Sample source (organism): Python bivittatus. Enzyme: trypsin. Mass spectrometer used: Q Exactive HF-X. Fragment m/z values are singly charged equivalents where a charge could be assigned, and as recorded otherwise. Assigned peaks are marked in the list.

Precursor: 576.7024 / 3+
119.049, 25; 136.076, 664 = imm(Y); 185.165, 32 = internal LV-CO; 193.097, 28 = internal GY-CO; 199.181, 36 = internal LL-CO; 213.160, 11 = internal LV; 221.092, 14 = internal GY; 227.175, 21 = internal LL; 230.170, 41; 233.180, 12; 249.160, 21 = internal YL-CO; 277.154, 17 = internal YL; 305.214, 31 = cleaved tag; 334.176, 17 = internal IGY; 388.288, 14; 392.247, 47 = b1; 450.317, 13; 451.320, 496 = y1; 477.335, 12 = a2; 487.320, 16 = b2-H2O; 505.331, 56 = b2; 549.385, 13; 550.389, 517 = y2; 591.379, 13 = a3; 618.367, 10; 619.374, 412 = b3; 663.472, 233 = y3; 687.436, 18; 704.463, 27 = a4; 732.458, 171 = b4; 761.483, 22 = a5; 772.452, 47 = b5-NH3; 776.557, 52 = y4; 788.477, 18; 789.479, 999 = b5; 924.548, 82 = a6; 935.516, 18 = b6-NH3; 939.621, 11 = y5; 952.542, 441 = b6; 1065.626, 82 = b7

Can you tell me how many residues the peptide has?
The peptide has 10 residues.

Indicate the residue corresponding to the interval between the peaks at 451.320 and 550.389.
Gap of 99.069 observed, consistent with residue mass 99.068 for valine (V).

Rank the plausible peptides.
[TMTpro]-SINIGYLLVK[TMTpro], probability 0.99

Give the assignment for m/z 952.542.
m/z: 952.542 | Ion: b6 | Description: the first 6 residues (SINIGY), charge 1+